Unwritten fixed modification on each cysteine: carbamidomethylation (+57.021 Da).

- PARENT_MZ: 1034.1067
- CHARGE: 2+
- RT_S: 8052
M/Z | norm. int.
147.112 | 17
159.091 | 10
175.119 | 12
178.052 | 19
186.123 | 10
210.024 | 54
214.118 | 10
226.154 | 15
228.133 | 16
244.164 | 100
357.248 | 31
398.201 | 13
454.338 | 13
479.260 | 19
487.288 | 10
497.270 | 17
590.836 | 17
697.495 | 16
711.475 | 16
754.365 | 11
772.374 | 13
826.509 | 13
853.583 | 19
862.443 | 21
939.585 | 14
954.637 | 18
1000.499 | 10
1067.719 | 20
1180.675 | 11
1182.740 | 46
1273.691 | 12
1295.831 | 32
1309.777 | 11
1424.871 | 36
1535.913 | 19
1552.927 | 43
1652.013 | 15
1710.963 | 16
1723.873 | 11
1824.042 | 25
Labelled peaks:
mz,ion
244.164,y2
1182.740,y11
1552.927,y14
1424.871,y13
1295.831,y12
357.248,y3
1824.042,b18
1067.719,y10
1535.913,y14-NH3
853.583,y8
954.637,y9
497.270,b6-H2O
147.112,y1
697.495,y6
1710.963,b17
228.133,b3
1652.013,y15
226.154,y2-H2O
454.338,int(KLVL)
772.374,b8
826.509,y15++
398.201,b5-H2O
754.365,b8-H2O
1000.499,b10
Candidate sequences:
  GLGSTVQEIDLTGVKLVLPK 99%
Chemical formula: C93H163N23O29 | Theoretical neutral mass: 2066.1987 Da | Explained intensity: 69% | Cleavages seen: 13 of 19 | Measured neutral mass: 2066.199 Da | Residues whose order the peaks leave open: G1-G3, S4-T5, G13-V14, K15-V17

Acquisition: The study covers Homo sapiens and Mus musculus. Proteins were proteolysed with trypsin. For these measurements the instrument was Q Exactive.